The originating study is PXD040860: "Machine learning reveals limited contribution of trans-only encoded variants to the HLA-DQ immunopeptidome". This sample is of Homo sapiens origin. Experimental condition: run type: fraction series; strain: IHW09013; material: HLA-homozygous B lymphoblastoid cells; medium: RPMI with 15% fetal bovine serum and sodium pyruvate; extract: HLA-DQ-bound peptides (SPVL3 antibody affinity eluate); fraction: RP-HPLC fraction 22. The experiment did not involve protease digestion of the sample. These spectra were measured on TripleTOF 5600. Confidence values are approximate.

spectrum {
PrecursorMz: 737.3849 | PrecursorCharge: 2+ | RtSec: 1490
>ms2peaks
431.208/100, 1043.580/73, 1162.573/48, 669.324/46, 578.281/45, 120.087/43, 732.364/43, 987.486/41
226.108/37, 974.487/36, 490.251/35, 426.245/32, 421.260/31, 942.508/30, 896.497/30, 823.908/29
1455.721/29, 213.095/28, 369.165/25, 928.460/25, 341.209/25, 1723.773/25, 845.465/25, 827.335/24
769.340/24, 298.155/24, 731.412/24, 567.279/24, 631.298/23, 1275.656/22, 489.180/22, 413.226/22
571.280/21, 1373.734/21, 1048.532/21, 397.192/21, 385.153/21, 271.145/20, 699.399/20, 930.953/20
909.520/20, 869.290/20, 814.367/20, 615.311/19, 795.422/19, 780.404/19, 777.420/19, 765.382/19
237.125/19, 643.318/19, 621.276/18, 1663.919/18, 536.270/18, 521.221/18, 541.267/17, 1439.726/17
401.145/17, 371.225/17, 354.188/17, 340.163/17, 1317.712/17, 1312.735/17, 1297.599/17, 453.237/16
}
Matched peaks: 426.25 b4, 431.21 y4, 536.27 b6-18, 578.28 y5, 669.32 b7, 780.40 b8-17, 896.50 b9, 974.49 y9-17, 1043.58 b10, 1048.53 y10, 1162.57 y11, 1275.66 y12
Putative peptide: TPLNGADKVFPSLD, 0.90
Mods: none
Share of listed intensity explained: 29%
Cleavages seen: 6 of 13
Taxon: Homo sapiens
Order taken from the database: T1-P2, G5-D7, K8-V9, P11-D14